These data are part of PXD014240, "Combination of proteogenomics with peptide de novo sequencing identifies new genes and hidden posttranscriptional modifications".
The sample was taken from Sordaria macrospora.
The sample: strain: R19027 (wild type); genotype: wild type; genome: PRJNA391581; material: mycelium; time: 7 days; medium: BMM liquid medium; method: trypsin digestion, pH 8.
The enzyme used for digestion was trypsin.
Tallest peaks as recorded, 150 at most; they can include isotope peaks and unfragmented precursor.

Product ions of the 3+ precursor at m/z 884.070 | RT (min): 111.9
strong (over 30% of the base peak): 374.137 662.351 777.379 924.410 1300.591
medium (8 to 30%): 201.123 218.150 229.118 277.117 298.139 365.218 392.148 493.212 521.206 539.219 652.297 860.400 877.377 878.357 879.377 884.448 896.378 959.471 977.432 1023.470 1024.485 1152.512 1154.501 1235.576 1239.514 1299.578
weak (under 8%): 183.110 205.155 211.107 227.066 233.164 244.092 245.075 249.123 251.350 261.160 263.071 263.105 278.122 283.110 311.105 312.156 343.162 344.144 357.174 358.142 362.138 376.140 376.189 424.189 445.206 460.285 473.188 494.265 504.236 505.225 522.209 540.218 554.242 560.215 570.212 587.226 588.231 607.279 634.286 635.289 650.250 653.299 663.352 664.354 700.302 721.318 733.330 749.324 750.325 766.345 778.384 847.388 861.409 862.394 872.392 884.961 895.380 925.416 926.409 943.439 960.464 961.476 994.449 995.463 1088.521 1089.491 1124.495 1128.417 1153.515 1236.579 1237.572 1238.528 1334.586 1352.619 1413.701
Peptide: EVM[Dioxidation]FLNEVEDIFEVM[Oxidation]DPAEFAK
Probability: 0.90
Theoretical neutral mass: 2649.1866 Da; Intensity explained: 69%; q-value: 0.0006; Protein match: Serine/threonine-protein phosphatase 2A 56 kDa regulatory subunit (SMACR_02633, A0A8S9A3A6); Location: 437-458; Organism: Sordaria macrospora; Observed mass: 2649.188 Da
Annotated peaks: y6 (662.351), b3-18 (374.137), y8 (924.410), y7 (777.379), y10 (1152.512), y3 (365.218), int FE (277.117), a2 (201.123), y9 (1023.470), b7-18 (877.377), b8-17 (977.432), b7-17 (878.357), b3 (392.148), b4-18 (521.206), y11 (1299.578), y2 (218.150), int PAE (298.139), b4 (539.219), b5 (652.297), b2 (229.118), y6 iso1 (663.352), int NE (244.092), int NEV (343.162), b6 (766.345), int M[Dioxidation]F (311.105), y8 iso1 (925.416), b5-18 (634.286), y10 iso1 (1153.515), y10-64 (1088.521), b6-17 (749.324), b10 (1238.528), b7 (895.380), int FE-28 (249.123), y7 iso1 (778.384), b8 (994.449), int PAEF (445.206), y4 (494.265), int M[Oxidation]D (263.071), y3^2 (183.110), int VED (344.144), int FL (261.160), int M[Dioxidation]F-28 (283.110), int LNE (357.174), b11-17 (1334.586), int ED-18 (227.066), b4 iso1 (540.218), int ED (245.075), int VM[Oxidation]D (362.138), int DIF (376.189), b2-18 (211.107), int EDIF (505.225), int FL-28 (233.164), int EVED (473.188), b6-17 iso1 (750.325), int M[Dioxidation]FL (424.189), int VM[Dioxidation] (263.105), b5-18 iso1 (635.289), b5 iso1 (653.299), y6 iso2 (664.354), int FE iso1 (278.122), b4-18 iso1 (522.209)